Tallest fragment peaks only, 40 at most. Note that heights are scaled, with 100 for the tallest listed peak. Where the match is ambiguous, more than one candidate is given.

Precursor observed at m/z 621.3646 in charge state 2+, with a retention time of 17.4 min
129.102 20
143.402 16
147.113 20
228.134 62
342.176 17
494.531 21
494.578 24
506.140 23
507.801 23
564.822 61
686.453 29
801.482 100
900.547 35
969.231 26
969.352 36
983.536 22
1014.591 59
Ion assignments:
y1	147.113
y6	686.453
y7	801.482
y8	900.547
y9	1014.591
y9²⁺	507.801
y10²⁺	564.822
b2	228.134
b3	342.176
y1-H2O	129.102
Candidate: INNVDAQKVIK
Probability: 99%
Precursor error: +0.6 ppm | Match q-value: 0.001 | From protein: Uncharacterized protein (SS50377_11402, V6LW27)

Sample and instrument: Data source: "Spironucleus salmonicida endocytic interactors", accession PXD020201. Derived from Spironucleus salmonicida. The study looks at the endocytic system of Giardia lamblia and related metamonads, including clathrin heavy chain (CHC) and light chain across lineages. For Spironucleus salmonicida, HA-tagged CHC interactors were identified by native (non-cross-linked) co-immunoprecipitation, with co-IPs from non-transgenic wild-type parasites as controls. The sample: extract: native anti-HA co-immunoprecipitation eluate. Cleavage enzyme: trypsin. The instrument was Orbitrap Fusion Lumos.